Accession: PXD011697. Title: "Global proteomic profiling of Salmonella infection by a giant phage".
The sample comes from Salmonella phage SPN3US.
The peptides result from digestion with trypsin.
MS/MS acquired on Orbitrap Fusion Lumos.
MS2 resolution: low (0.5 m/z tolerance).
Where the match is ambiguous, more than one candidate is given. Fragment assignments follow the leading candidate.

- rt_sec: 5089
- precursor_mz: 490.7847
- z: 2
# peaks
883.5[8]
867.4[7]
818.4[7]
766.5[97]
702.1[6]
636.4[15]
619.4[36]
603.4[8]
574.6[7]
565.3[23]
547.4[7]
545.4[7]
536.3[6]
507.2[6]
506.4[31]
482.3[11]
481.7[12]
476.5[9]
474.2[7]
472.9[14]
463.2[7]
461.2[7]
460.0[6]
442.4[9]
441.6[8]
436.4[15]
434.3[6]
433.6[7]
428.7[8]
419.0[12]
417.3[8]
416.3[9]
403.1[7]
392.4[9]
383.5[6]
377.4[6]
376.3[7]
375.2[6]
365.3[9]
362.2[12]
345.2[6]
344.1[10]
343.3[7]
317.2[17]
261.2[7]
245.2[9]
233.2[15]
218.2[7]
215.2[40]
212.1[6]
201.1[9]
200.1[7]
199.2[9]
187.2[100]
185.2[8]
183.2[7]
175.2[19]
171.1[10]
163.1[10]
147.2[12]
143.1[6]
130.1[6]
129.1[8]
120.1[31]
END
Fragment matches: {"175.2": "y1", "506.4": "y4", "619.4": "y5", "766.5": "y6", "215.2": "b2", "362.2": "b3", "187.2": "a2", "481.7": "prec-18(2+)", "120.1": "imm. F", "507.2": "y4 isotope"}
Top hit: TLFLSMLR, very high
Elemental formula: C45H77N11O11S | Calculated mass: 979.5525 Da | Share of listed intensity explained: 45% | Bonds covered: 4 of 7 | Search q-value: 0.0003